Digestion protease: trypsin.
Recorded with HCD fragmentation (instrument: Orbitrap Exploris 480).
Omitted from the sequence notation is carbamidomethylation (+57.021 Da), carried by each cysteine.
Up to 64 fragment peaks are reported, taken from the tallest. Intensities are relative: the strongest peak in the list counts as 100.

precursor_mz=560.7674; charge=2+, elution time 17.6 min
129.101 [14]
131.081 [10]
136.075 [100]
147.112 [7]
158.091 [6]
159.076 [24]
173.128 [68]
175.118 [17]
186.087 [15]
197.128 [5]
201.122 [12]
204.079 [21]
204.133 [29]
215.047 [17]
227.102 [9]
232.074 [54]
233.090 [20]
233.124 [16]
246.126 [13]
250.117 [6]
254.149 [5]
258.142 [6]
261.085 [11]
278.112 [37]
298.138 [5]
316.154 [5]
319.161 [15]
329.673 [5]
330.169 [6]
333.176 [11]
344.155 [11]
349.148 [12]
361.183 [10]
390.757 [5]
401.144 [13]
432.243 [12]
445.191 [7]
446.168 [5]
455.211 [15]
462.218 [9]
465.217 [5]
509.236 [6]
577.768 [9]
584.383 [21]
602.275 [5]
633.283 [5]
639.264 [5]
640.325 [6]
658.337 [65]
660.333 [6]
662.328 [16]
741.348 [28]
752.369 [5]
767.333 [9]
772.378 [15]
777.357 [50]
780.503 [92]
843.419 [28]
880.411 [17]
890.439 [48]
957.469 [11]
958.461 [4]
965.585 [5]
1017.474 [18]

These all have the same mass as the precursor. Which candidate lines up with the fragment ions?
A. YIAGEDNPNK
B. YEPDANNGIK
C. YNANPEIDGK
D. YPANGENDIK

C, that is, YNANPEIDGK.

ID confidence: very high
Ion assignments: 136.08 -> imm. Y, 658.34 -> y6, 278.11 -> b2, 204.13 -> y2, 843.42 -> y8, 772.38 -> y7, 319.16 -> y3, 455.21 -> int PEID, 129.10 -> y1-H2O, 432.24 -> y4, 349.15 -> b3, 261.09 -> b2-NH3, 957.47 -> y9, 147.11 -> y1, 250.12 -> a2, 640.33 -> y6-H2O, 329.67 -> y6 2+, 446.17 -> b4-NH3